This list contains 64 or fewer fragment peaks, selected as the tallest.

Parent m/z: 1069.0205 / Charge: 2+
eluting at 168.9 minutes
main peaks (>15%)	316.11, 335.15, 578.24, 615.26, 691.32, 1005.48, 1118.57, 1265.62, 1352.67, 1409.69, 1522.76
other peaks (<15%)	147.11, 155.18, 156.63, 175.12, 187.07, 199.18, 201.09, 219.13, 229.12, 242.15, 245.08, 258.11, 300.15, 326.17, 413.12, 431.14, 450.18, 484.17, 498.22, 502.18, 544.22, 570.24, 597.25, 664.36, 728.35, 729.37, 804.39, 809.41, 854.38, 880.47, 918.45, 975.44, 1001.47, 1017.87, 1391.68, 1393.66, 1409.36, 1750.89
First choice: ADAEDLLGSFLSNILQDC(+57.02)R
Estimated probability: 99%
Mods: carbamidomethylation on C18 | Formula: C90H145N25O33S | Theoretical neutral mass: 2136.0157 Da | Precursor mass error: +5.0 ppm | Intensity explained: 86% | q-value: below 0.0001 | From protein: MMS19 nucleotide excision repair protein homolog (Mms19, Q9D071) | Observed mass: 2136.026 Da
Marked peaks:
y1 175.12
y2 335.15
y3 450.18
y4 578.24
y5 691.32
y6 804.39
y7 918.45
y8 1005.48
y9 1118.57
y10 1265.62
y11 1352.67
y12 1409.69
y13 1522.76
y15 1750.89
b2 187.07
b3 258.11
b5 502.18
b6 615.26
b7 728.35
y12-H2O 1391.68
b5-H2O 484.17
b6-H2O 597.25
b9-H2O 854.38
b10-H2O 1001.47
internal-AE 201.09
internal-DL 229.12
internal-LQ 242.15
internal-ED 245.08
internal-DAE 316.11
internal-DAED 431.14

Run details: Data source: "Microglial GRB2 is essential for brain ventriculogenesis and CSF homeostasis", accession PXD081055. Organism(s): Mus musculus. Recorded for this sample: material: whole brain; genotype: wild type (Grb2 fl/fl control). Enzyme used for proteolysis: trypsin. These are HCD spectra acquired on Q Exactive Plus.